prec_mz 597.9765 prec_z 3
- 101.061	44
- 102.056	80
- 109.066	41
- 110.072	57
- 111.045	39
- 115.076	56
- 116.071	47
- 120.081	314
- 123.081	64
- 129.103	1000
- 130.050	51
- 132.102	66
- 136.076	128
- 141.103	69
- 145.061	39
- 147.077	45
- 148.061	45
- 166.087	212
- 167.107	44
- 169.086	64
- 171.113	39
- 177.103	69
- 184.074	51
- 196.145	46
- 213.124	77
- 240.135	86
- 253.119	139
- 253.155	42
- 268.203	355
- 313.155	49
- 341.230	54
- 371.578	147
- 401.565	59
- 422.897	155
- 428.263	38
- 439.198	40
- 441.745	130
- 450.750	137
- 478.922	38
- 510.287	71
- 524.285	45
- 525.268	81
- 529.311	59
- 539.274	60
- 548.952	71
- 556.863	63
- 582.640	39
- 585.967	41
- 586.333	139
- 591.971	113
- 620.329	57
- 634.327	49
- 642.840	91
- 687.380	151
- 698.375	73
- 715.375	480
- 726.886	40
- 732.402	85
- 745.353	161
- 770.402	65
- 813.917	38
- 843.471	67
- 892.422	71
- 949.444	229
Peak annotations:
y1 166.087
y2 253.119
y5 525.268
y7 745.353
y8 892.422
y9 949.444
y10++ 539.274
b3 341.230
b4 428.263
b5 529.311
b6 586.333
b7 715.375
b8 843.471
b9++ 450.750
b10++ 524.285
b12++ 634.327
b13++ 698.375
b14++ 726.886
b15++ 770.402
b16++ 813.917
b9-H2O++ 441.745
a7 687.380
precursor-H2O+++ 591.971
int(GS) 145.061
imm. E 102.056
imm. F 120.081
imm. Y 136.076
Best match: RALSTGEKGFGYKGSSF
Certainty: confident, 99%
Mods: none
Chemical formula: C80H122N22O25
Calculated mass: 1790.8951 Da
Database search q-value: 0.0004
Measured neutral mass: 1790.908 Da
Residues the ladder does not order: R1-L3, G11-Y12

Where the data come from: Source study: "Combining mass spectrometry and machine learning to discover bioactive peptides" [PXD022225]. The biological source of the sample is Mus musculus. The analysis was done without digesting the sample with a protease. The method of fragmentation was HCD.